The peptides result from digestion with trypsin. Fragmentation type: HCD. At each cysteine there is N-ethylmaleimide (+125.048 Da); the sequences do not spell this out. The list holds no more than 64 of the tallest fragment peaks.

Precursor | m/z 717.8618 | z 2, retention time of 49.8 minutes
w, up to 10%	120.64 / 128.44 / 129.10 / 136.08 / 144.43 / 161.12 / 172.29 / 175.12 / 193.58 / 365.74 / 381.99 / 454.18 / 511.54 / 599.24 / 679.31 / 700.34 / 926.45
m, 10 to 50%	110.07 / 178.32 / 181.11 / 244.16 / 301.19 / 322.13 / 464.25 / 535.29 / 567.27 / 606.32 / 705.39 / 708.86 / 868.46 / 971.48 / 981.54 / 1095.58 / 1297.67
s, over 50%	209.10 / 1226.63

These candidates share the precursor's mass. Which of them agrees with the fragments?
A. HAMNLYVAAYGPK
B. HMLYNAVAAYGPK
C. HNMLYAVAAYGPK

A. A count of matched b and y ions gives 15 for A, 8 for B and 8 for C.

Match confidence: 0.99
Peak labels:
* 244.16 = y2
* 301.19 = y3
* 464.25 = y4
* 535.29 = y5
* 606.32 = y6
* 705.39 = y7
* 868.46 = y8
* 981.54 = y9
* 1095.58 = y10
* 1226.63 = y11
* 1297.67 = y12
* 209.10 = b2
* 454.18 = b4
* 567.27 = b5
* 971.48 = b9
* 129.10 = y1-H2O
* 322.13 = b3-H2O
* 181.11 = a2
* 708.86 = p-H2O 2+
* 110.07 = immonium H
* 136.08 = immonium Y